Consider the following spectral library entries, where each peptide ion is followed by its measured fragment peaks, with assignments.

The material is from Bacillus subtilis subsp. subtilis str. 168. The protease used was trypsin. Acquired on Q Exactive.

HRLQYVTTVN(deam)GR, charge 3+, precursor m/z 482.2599
110.072 18 immonium H
120.081 4
129.102 6
130.086 6
136.076 50 immonium Y
147.113 4
148.043 4
150.988 38
152.983 4
158.092 4 y_1-NH3
173.128 9 int. VT-CO
175.121 7 y_1
185.092 4 int. TT-H2O
192.069 11
201.123 4 int. VT
203.103 5 int. TT
212.275 9
223.009 3
224.041 71
232.141 100 y_2
235.145 5
240.036 18
254.161 17
277.140 4 b_2-NH3
284.161 4
294.167 6 b_2
327.182 4
329.155 3 y_3-H2O
330.141 9 y_3-NH3
347.167 51 y_3
446.236 29 y_4
535.310 80 b_4
547.284 31 y_5
648.332 58 y_6
670.379 80 a_5
698.374 91 b_5
747.400 7 y_7
769.446 36 a_6
797.438 22 b_6
880.474 8 b_7-H2O
Posterior probability: 0.99